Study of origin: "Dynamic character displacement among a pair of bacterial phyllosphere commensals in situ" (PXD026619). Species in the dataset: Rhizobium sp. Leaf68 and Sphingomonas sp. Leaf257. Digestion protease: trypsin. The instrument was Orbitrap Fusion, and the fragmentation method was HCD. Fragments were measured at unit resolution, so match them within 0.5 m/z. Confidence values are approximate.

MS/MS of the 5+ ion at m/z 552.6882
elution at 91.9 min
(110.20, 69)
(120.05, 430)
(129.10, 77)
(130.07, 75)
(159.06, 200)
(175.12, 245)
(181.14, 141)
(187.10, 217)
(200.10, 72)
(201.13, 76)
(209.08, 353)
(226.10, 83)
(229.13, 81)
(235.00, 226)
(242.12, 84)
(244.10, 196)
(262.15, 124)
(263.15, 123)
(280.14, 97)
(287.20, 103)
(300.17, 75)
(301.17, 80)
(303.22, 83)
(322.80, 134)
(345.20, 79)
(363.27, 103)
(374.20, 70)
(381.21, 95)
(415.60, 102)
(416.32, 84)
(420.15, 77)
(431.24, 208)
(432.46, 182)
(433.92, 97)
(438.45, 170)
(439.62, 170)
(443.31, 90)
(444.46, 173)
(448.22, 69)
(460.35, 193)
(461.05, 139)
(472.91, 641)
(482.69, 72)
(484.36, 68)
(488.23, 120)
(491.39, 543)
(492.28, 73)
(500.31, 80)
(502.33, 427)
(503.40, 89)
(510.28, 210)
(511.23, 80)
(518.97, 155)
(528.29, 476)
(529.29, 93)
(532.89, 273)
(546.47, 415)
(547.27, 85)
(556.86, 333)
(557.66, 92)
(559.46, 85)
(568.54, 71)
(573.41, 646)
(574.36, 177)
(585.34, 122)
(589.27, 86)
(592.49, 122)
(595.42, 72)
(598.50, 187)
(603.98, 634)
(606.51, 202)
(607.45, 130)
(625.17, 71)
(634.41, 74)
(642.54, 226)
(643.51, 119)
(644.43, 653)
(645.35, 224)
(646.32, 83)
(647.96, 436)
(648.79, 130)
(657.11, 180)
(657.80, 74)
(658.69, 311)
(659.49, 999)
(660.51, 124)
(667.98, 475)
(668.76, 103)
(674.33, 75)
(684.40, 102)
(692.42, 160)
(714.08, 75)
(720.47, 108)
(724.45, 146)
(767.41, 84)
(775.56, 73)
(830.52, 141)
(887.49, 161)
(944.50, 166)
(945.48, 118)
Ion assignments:
ion	m/z
y1	175.12
y2	303.22
y3	431.24
y4	502.33
y5	573.41
y5 2+	287.20
y6	644.43
y7	830.52
y8	887.49
y8 2+	444.46
y9	944.50
y9 2+	472.91
y10 2+	546.47
y11 2+	603.98
y12 2+	667.98
y13 2+	724.45
b2	209.08
b3	280.14
b4	381.21
b5	528.29
b8 2+	433.92
b9 2+	491.39
b10 2+	556.86
b11 2+	606.51
b12 2+	657.11
y4-H2O	484.36
b3-H2O	262.15
b5-H2O	510.28
b12-H2O 2+	647.96
a2	181.14
a5	500.31
imm F	120.05
imm W	159.06
y4 M+1	503.40
b5-H2O M+1	511.23
b5 M+1	529.29
y5 M+1	574.36
y6 M+1	645.35
y9 M+1	945.48
Peptide: HAATFPKLDMVTIQDFGGWAAAQKR
Reliability: near certain
PTMs: none | Chemical formula: C125H191N35O34S | Error: +1.2 ppm | Cleavages seen: 21 of 24 | Protein: Sulfate ABC transporter substrate-binding protein (N4G62_06420, A0ABU5LPJ7) | Position in protein: 288-312 | Precursor neutral mass: 2758.405 Da | Residues the ladder does not order: H1-A2, P6-L8